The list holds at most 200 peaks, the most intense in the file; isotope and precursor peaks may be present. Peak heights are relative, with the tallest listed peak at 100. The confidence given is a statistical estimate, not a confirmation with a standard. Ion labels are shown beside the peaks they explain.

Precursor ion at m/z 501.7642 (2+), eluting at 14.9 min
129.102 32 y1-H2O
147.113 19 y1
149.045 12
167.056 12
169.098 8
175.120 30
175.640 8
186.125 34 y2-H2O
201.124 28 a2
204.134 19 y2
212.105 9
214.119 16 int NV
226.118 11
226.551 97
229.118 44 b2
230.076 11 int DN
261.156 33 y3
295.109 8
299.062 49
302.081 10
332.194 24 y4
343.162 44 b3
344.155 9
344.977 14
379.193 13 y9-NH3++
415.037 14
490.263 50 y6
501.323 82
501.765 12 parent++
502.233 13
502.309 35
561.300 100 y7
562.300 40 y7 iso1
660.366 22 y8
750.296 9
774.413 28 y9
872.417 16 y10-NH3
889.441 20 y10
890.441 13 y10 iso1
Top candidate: LDNVAGTAGGK (99%)
Modifications: none
Molecular formula: C41H71N13O16
Precursor mass error: -0.3 ppm
Share of listed intensity explained: 59%
Bond coverage: 9 of 10
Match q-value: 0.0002
Source protein: Glyoxal oxidase (FOMPIDRAFT_1024756, S8F9F1)
Protein positions: 624-634
Observed mass: 1001.514 Da
Residues whose order the peaks leave open: G6-T7

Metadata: The sample comes from Fomitopsis pinicola. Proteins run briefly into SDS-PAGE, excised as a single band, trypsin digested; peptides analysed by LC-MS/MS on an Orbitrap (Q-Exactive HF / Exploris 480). Proteolytic enzyme: trypsin. Measured on Orbitrap Exploris 480.